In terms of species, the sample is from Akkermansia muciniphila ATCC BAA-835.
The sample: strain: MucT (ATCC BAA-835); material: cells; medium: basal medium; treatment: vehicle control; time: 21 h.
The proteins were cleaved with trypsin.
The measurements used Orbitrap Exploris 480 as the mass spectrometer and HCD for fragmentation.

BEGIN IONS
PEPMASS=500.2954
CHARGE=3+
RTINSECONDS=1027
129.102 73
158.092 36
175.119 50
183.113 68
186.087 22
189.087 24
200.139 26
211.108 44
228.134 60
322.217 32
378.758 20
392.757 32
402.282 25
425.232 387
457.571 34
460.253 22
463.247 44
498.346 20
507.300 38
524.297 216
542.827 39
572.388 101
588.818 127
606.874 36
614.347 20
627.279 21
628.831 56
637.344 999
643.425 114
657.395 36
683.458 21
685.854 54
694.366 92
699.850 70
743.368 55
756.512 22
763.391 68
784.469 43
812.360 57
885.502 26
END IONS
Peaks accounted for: y1 +R = 175.12, y3 +KV = 402.28, y5 +GL = 572.39, y6 +A = 643.43, y6^2 = 322.22, y7 +I = 756.51, y7^2 = 378.76, y11^2 = 542.83, y12^2 +K = 606.87, y13^2 +T = 657.40, b2 +NA = 186.09, b8 = 743.37, a2 = 158.09
Potential peptides:
#1 NATKAAGEIAGLKVR (99%)
Modified residues: none; Monoisotopic mass: 1497.8627 Da; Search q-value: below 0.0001; Organism: Akkermansia muciniphila